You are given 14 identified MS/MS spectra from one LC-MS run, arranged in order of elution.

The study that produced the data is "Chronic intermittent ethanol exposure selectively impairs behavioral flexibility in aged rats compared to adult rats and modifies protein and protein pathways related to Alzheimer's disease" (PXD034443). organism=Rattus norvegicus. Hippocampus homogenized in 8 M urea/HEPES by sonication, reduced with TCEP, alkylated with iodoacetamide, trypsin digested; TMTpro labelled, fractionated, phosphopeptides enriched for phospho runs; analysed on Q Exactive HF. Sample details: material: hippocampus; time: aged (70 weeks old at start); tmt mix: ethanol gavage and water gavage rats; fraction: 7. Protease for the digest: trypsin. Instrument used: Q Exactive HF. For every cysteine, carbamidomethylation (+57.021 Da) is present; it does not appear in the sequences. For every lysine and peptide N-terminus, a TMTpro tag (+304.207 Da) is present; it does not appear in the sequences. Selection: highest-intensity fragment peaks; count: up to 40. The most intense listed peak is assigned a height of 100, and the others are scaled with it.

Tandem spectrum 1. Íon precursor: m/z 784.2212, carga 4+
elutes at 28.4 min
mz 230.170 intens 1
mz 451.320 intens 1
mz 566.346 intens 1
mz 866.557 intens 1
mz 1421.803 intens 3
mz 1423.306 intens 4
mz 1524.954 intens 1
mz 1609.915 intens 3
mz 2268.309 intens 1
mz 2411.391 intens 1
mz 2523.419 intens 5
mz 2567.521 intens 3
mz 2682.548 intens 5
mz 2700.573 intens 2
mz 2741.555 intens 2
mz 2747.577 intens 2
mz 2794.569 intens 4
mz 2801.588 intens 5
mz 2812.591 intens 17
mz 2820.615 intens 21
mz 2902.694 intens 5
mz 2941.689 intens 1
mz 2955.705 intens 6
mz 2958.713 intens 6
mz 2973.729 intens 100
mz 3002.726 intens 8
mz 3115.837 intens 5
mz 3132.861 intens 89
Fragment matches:
ion	m/z
y1+	451.320
y2+	566.346
b2+	866.557
b5+	1524.954
y8+	1609.915
y11+	2268.309
What it could be:
  EKPKEERPNKDDK, probability 0.90
Molecular formula: C107[13C]35H238N26[15N]10O40 | Protein: THO complex subunit 2 (Thoc2, A0A0G2K8V3) | Residues whose order the peaks leave open: E1-K2, P3-E5, E6-D11

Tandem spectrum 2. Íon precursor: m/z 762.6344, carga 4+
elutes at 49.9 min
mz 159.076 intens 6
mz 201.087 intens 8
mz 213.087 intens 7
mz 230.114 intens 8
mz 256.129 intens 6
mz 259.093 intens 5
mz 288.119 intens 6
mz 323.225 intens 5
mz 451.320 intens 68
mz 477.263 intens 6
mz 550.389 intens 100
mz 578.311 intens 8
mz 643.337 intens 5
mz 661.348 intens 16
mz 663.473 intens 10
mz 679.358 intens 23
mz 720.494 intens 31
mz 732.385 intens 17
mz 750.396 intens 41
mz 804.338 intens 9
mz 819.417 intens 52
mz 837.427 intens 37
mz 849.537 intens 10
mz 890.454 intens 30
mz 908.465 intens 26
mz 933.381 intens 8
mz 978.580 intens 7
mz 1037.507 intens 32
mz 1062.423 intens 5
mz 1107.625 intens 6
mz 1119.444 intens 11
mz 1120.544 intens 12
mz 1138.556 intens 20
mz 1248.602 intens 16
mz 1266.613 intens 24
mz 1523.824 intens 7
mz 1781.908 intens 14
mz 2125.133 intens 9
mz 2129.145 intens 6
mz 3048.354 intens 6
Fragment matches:
ion	m/z
int(AS)	159.076
int(AE)	201.087
int(TQ)	230.114
int(PAS)	256.129
int(EE)	259.093
int(SAE)	288.119
y1+	451.320
b2+	477.263
y2+	550.389
b3+	578.311
b4-H2O+	661.348
y3+	663.473
b4+	679.358
y4+	720.494
b5-H2O+	732.385
b5+	750.396
b6-H2O+	819.417
b6+	837.427
y5+	849.537
b7-H2O+	890.454
b7+	908.465
y6+	978.580
b8+	1037.507
y7+	1107.625
b9-H2O+	1120.544
b9+	1138.556
b10-H2O+	1248.602
b10+	1266.613
y15+	1781.908
What it could be:
  GDTTASAETQPASSSSSAEEEGIVK, probability 0.99
Molecular formula: C113[13C]14H209N29[15N]4O52 | Protein: Ribosomal protein S6 kinase (Rps6ka2, A0A8I6AWJ2) | Residues whose order the peaks leave open: G1-D2, P11-A18

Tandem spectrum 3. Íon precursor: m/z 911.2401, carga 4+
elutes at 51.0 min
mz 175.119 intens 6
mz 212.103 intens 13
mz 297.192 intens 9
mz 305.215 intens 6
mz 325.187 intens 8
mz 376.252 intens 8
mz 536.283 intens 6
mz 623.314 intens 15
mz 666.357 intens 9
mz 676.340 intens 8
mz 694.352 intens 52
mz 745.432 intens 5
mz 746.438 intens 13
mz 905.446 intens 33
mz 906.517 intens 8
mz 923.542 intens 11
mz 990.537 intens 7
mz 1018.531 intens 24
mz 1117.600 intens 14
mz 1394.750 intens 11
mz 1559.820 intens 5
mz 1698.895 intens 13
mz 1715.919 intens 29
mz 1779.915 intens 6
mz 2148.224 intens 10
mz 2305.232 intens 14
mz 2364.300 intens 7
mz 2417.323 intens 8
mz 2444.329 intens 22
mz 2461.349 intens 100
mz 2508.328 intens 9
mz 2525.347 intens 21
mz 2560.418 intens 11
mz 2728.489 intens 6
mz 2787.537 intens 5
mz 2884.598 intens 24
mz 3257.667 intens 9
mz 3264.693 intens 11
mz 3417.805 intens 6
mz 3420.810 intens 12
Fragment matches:
ion	m/z
y1+	175.119
int(PGG)	212.103
cleaved tag	305.215
int(PGGL)	325.187
b1+	376.252
b2+	536.283
b3+	623.314
a4+	666.357
b4-H2O+	676.340
b4+	694.352
int(PSEK)	746.438
b7+	905.446
y8-NH3+	906.517
y8+	923.542
a8+	990.537
b8+	1018.531
b9+	1117.600
y16-CH4SO+	1715.919
y16+	1779.915
y17-CH4SO+	2148.224
b17+	2305.232
y19-CH4SO+	2364.300
y20-CH4SO+	2461.349
y20-NH3+	2508.328
y20+	2525.347
y21-CH4SO+	2560.418
y24-CH4SO+	2787.537
y25-CH4SO+	2884.598
What it could be:
  ACSAPGGLVPSEKPPTM(+15.99)SQAQPSIPRPTR, probability 0.90
Molecular formula: C144[13C]14H263N41[15N]4O48S2 | Protein: C2CD2-like (C2cd2l, F7EUW3) | Residues whose order the peaks leave open: P5-G7, P10-K13, P14-M17, S18-Q21, P22-T28

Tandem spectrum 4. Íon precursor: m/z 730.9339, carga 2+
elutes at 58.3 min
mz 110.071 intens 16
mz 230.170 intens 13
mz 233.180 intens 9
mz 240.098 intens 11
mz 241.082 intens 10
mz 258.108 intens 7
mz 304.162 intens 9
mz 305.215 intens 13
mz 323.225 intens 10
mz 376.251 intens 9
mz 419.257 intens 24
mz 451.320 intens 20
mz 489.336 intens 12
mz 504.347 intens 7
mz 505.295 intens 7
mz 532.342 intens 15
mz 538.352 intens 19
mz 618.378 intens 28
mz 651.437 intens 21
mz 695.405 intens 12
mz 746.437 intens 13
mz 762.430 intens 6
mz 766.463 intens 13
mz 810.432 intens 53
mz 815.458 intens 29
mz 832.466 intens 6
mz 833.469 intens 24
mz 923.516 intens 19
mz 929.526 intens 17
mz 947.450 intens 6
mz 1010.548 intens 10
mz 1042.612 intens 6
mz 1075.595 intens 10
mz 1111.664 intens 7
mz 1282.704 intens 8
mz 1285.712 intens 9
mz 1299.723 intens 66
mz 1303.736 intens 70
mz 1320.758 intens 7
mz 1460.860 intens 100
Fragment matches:
ion	m/z
cleaved tag	305.215
b1+	419.257
y1+	451.320
a2+	504.347
b2+	532.342
y2+	538.352
y3+	651.437
b3+	695.405
y4+	766.463
b4+	810.432
b5+	923.516
y5+	929.526
b6+	1010.548
y6+	1042.612
precursor+	1460.860
What it could be:
  NIYDISK, probability 0.99
Molecular formula: C54[13C]14H111N11[15N]4O19 | Protein: Metastasis-associated protein MTA1 (Mta1, Q62599) | Residues whose order the peaks leave open: none

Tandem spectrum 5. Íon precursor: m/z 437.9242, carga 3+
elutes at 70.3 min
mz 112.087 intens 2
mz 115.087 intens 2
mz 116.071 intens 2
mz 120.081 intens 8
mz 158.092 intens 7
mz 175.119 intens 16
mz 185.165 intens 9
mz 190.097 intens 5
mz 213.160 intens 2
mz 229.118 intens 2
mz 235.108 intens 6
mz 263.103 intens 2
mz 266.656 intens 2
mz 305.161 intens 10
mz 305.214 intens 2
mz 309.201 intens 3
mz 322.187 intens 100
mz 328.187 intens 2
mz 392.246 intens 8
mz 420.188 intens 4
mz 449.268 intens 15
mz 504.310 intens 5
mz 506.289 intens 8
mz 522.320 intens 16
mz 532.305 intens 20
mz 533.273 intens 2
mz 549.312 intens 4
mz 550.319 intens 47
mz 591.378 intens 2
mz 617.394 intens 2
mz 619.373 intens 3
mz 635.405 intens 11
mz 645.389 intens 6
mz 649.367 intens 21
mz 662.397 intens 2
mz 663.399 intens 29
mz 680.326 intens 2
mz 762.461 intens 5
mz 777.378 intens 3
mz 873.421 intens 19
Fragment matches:
ion	m/z
imm(R-NH3)	112.087
imm(F)	120.081
y1-NH3+	158.092
y1+	175.119
int(LV-CO)	185.165
int(LV)	213.160
int(ID)	229.118
int(DF-CO)	235.108
int(DF)	263.103
y2-NH3+	305.161
cleaved tag	305.214
y2+	322.187
int(VID)	328.187
b1+	392.246
y3-NH3+	420.188
b2+	449.268
a3+	522.320
b3-H2O+	532.305
y4-NH3+	533.273
b3+	550.319
a4+	635.405
b4-H2O+	645.389
y5+	649.367
b4+	663.399
b5+	762.461
What it could be:
  SGTLVIDFR, probability 0.99
Molecular formula: C53[13C]7H99N13[15N]2O17 | Protein: Neurofascin (Nfasc, P97685) | Residues whose order the peaks leave open: I6-D7

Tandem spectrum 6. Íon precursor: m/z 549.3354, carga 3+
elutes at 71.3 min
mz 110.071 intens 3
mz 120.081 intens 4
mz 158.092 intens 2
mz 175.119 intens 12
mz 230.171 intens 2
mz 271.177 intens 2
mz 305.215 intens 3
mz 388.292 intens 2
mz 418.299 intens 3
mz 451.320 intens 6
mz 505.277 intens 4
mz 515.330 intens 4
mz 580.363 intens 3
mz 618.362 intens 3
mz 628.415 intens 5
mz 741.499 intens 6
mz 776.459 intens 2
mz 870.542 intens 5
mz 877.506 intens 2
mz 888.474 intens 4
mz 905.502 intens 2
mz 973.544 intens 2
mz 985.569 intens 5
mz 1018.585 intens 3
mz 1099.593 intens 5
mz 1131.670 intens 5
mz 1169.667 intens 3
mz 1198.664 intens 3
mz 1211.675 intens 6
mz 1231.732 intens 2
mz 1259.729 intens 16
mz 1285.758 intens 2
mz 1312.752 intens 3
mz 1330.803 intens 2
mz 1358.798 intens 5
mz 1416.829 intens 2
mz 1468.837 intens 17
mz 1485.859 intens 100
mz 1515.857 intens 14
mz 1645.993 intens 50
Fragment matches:
ion	m/z
y1-NH3+	158.092
y1+	175.119
y2-NH3+	271.177
cleaved tag	305.215
b1+	418.299
y4+	515.330
y5+	628.415
y6+	741.499
b4+	776.459
y7+	870.542
a5+	877.506
b5-NH3+	888.474
b5+	905.502
y8+	985.569
b6+	1018.585
b7+	1131.670
y10-NH3+	1211.675
a8+	1231.732
b8+	1259.729
a9+	1330.803
b9+	1358.798
precursor+	1645.993
What it could be:
  ISRDELLQVLR, probability 0.99
Molecular formula: C66[13C]7H129N19[15N]2O21 | Residues whose order the peaks leave open: S2-R3

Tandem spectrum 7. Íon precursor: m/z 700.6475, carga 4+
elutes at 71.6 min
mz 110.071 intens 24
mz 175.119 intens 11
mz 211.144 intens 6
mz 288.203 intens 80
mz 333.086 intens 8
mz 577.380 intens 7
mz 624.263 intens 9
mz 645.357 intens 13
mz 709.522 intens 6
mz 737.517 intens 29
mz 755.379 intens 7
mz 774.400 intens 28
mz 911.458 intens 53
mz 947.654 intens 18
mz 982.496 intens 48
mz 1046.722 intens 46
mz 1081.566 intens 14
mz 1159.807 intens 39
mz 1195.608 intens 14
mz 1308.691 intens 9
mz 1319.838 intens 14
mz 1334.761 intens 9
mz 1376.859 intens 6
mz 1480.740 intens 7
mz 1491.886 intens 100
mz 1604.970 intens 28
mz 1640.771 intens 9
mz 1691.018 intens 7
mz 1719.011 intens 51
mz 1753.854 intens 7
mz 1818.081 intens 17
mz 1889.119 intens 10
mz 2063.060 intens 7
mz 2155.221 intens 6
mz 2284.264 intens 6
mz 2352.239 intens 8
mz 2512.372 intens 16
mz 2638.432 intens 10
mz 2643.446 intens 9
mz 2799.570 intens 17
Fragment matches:
ion	m/z
imm(H)	110.071
y1+	175.119
int(PL)	211.144
y2+	288.203
int(CGD)	333.086
y5+	645.357
a1+	709.522
b1+	737.517
y6+	774.400
y7+	911.458
b3+	947.654
y8+	982.496
b4+	1046.722
y9+	1081.566
b5+	1159.807
y10+	1195.608
y11+	1308.691
b6+	1319.838
b7+	1376.859
y13+	1480.740
b8+	1491.886
b9+	1604.970
y14+	1640.771
a10+	1691.018
b10+	1719.011
y15+	1753.854
b11+	1818.081
b12+	1889.119
y18+	2063.060
b14+	2155.221
b15+	2284.264
b17+	2512.372
precursor+	2799.570
What it could be:
  KPLVLCGDLNVAHEEIDLR, probability 0.99
Molecular formula: C111[13C]14H209N29[15N]4O36S | Protein: DNA repair nuclease/redox regulator APEX1 (Apex1, P43138) | Residues whose order the peaks leave open: P2-L3, I16-D17

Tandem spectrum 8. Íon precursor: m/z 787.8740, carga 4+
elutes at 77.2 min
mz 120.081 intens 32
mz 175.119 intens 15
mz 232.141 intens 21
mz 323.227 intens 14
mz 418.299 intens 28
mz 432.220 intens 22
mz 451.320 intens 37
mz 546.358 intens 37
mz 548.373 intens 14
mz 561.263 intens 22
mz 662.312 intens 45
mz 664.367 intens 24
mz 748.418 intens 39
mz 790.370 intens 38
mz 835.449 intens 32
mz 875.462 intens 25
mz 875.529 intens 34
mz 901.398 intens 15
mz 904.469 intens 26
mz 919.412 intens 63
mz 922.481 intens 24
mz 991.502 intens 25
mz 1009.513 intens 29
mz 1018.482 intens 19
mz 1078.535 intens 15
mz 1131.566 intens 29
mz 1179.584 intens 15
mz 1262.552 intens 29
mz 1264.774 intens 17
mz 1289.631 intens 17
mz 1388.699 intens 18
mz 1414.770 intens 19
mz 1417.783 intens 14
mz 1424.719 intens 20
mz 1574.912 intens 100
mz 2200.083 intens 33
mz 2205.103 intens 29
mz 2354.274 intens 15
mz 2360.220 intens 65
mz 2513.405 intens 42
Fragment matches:
ion	m/z
imm(F)	120.081
y1+	175.119
y2+	232.141
b1+	418.299
y4+	432.220
b2+	546.358
y5+	561.263
y6+	662.312
b4+	748.418
y7+	790.370
b5+	835.449
y8-H2O+	901.398
b6-H2O+	904.469
y8+	919.412
b6+	922.481
b7-H2O+	991.502
b7+	1009.513
y9+	1018.482
b8-H2O+	1078.535
b9-H2O+	1179.584
y11+	1262.552
b11+	1424.719
What it could be:
  LQSDSSSSTQVFESVDEVEQTEAEGR, probability 0.99
Molecular formula: C123[13C]7H207N33[15N]2O55 | Residues whose order the peaks leave open: S3-D4, S8-V11, F12-V15, D16-E17, A23-E24

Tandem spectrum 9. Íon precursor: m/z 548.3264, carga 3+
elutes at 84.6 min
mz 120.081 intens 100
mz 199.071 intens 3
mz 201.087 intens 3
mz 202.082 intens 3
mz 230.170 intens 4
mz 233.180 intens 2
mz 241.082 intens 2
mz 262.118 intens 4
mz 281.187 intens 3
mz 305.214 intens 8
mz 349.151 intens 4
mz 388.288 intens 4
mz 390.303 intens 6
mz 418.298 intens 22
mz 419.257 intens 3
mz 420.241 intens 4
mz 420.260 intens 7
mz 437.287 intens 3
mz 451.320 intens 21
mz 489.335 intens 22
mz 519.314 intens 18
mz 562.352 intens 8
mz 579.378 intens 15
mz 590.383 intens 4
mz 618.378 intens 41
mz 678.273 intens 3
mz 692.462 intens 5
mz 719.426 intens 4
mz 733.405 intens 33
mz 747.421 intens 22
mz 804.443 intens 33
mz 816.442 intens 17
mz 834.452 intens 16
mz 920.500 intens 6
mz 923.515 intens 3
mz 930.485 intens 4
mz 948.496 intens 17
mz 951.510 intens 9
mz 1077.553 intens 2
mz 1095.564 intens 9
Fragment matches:
ion	m/z
imm(F)	120.081
cleaved tag	305.214
b1+	420.241
y1+	451.320
b2+	519.314
y2-NH3+	562.352
y2+	579.378
a3+	590.383
b3+	618.378
y3+	692.462
b4+	733.405
b5+	804.443
a6+	923.515
b6+	951.510
What it could be:
  DVVDAFLQK, probability 0.99
Molecular formula: C63[13C]14H125N13[15N]4O21 | Protein: Cytochrome P450 (Cyp2s1, D4A820) | Residues whose order the peaks leave open: none

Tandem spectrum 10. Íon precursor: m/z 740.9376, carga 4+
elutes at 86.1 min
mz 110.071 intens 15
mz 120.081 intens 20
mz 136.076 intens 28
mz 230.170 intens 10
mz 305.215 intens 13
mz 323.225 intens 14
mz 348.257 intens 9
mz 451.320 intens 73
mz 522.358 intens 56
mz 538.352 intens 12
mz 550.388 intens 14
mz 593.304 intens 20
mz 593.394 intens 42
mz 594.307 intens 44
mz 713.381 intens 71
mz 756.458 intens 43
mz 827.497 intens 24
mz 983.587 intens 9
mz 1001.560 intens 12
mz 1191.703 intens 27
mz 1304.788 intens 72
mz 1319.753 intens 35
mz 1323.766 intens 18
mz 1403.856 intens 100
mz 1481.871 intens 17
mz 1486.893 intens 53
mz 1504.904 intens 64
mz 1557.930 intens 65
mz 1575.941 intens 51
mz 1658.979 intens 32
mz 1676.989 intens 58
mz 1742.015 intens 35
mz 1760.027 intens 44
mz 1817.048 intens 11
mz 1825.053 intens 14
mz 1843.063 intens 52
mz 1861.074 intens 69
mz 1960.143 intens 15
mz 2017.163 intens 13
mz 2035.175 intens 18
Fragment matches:
ion	m/z
imm(F)	120.081
imm(Y)	136.076
cleaved tag	305.215
y1+	451.320
y2+	522.358
y3+	593.394
y4+	756.458
y5+	827.497
y7+	983.587
y17-H2O++	1001.560
b5+	1191.703
b6+	1304.788
b7+	1403.856
b8-H2O+	1486.893
b8+	1504.904
b9-H2O+	1557.930
b9+	1575.941
b10-H2O+	1658.979
b10+	1676.989
b11-H2O+	1760.027
b12-H2O+	1861.074
b13-H2O+	1960.143
b14-H2O+	2017.163
b14+	2035.175
What it could be:
  KGFSYLVTATTTVGVAYAAK, probability 0.99
Molecular formula: C119[13C]21H225N25[15N]6O37 | Protein: Cytochrome b-c1 complex subunit Rieske, mitochondrial (Uqcrfs1, P20788) | Residues whose order the peaks leave open: K1-Y5, T11-V13

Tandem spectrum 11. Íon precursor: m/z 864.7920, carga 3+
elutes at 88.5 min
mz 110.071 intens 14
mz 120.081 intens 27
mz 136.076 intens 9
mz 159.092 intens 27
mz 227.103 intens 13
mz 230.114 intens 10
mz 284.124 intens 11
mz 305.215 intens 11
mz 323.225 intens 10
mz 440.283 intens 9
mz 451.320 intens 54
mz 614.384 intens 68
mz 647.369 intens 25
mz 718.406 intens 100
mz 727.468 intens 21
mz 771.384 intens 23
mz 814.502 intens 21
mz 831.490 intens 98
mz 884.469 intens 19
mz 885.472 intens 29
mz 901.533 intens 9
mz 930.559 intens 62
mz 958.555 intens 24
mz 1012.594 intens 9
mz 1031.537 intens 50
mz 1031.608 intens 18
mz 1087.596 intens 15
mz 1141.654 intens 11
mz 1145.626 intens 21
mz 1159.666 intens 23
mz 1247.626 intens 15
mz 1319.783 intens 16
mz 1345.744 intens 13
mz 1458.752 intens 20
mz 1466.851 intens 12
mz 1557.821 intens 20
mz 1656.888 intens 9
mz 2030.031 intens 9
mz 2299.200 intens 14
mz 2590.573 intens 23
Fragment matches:
ion	m/z
imm(Y)	136.076
imm(W)	159.092
int(TQ)	230.114
cleaved tag	305.215
y1+	451.320
y2+	614.384
b3+	647.369
b4+	718.406
y3+	727.468
y4+	814.502
b5+	831.490
y5+	901.533
b6+	930.559
y6+	958.555
b7+	1031.608
y7+	1087.596
b8-H2O+	1141.654
b8+	1159.666
y8+	1247.626
b9+	1345.744
What it could be:
  DNLAIVTQWCEGSSLYK, probability 0.99
Molecular formula: C103[13C]14H184N24[15N]4O35S | Protein: RAF proto-oncogene serine/threonine-protein kinase (Raf1, P11345) | Residues whose order the peaks leave open: D1-L3

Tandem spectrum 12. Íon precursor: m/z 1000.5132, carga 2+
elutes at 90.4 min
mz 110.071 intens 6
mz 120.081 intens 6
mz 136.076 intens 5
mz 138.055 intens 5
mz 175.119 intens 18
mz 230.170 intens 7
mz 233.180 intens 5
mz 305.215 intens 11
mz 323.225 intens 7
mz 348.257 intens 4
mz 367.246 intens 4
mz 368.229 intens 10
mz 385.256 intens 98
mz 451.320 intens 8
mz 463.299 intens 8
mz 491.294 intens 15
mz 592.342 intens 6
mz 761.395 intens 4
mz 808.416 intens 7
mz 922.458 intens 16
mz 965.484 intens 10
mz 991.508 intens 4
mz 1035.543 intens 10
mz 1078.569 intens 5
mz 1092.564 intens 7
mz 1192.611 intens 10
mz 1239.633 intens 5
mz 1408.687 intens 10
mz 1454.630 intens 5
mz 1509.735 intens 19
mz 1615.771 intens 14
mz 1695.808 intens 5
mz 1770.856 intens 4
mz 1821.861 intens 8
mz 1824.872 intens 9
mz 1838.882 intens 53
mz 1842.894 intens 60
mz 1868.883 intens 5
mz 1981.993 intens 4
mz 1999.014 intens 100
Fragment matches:
ion	m/z
imm(F)	120.081
y1+	175.119
cleaved tag	305.215
y3-H2O+	367.246
y3-NH3+	368.229
y3+	385.256
a1+	463.299
b1+	491.294
b2+	592.342
y7+	761.395
b4+	808.416
b5+	922.458
y9+	965.484
precursor-H2O++	991.508
b6+	1035.543
y10+	1078.569
b7+	1092.564
y11+	1192.611
b8+	1239.633
y13+	1408.687
y14+	1509.735
b12+	1615.771
b13-NH3+	1695.808
What it could be:
  WTSENIGFFGGDPLR, probability 0.99
Molecular formula: C86[13C]7H135N21[15N]2O26 | Protein: Neuroligin-1 (Nlgn1, Q62765) | Residues whose order the peaks leave open: S3-E4, F9-D12, P13-L14

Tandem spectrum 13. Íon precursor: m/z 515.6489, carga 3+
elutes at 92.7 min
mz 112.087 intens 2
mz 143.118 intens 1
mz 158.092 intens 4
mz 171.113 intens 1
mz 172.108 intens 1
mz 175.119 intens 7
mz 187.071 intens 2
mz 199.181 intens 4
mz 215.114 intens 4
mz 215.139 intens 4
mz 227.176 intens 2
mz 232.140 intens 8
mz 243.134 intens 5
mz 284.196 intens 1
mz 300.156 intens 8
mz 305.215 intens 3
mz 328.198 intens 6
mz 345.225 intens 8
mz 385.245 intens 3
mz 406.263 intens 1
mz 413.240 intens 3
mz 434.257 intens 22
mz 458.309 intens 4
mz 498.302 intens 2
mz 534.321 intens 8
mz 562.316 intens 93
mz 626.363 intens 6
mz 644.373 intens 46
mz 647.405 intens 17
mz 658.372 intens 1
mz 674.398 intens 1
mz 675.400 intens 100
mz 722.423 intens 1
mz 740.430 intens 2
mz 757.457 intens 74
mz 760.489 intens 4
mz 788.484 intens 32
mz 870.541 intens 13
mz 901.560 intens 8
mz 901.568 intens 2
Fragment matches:
ion	m/z
imm(R-NH3)	112.087
int(GL-CO)	143.118
y1-NH3+	158.092
int(GL)	171.113
y1+	175.119
int(EG)	187.071
int(LI-CO)	199.181
y2-NH3+	215.114
int(LE-CO)	215.139
int(LI)	227.176
y2+	232.140
int(LE)	243.134
int(GLL)	284.196
int(LEG)	300.156
cleaved tag	305.215
y3-NH3+	328.198
y3+	345.225
a1+	406.263
int(ILEG)	413.240
b1+	434.257
y4+	458.309
y5-NH3+	498.302
a2+	534.321
b2+	562.316
y6-H2O+	626.363
y6+	644.373
a3+	647.405
b3-NH3+	658.372
b3+	675.400
y7-NH3+	740.430
y7+	757.457
a4+	760.489
b4+	788.484
y8+	870.541
b5+	901.568
What it could be:
  EQLILEGLLGR, probability 0.99
Molecular formula: C63[13C]7H122N16[15N]2O20 | Protein: Protein deacetylase HDAC6 (Hdac6, A0A8I6GM68) | Residues whose order the peaks leave open: E6-G7

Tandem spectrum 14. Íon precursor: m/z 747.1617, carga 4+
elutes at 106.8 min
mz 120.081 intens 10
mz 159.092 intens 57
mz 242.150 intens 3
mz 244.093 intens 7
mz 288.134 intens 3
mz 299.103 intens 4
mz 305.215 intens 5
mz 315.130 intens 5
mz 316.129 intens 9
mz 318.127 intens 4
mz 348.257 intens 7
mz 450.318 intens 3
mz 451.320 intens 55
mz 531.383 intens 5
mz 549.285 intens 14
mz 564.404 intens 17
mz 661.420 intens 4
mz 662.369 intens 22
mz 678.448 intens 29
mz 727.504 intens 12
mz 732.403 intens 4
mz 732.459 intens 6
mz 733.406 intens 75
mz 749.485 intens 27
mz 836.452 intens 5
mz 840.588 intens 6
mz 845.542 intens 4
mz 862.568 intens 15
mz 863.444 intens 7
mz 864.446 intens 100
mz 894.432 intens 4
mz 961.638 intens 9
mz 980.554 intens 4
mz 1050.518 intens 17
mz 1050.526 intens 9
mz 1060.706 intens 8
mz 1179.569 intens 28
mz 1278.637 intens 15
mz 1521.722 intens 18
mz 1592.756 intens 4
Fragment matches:
ion	m/z
imm(F)	120.081
imm(W)	159.092
int(NE)	244.093
int(WE-CO)	288.134
cleaved tag	305.215
int(NEA)	315.130
int(WE)	316.129
int(MW)	318.127
y1+	451.320
b2+	549.285
y2+	564.404
y3-NH3+	661.420
b3+	662.369
y3+	678.448
y4-NH3+	732.459
b4+	733.406
y4+	749.485
a5+	836.452
y5-NH3+	845.542
y5+	862.568
b5+	864.446
y6+	961.638
b6+	1050.526
y7+	1060.706
b7+	1179.569
b8+	1278.637
b10+	1521.722
b11+	1592.756
What it could be:
  EDIAMWEVNEAFSVVVLANIK, probability 0.99
Molecular formula: C124[13C]14H219N27[15N]4O39S | Protein: Acetyl-CoA acetyltransferase, mitochondrial (Acat1, P17764) | Residues whose order the peaks leave open: E1-D2, N9-E10, F12-V14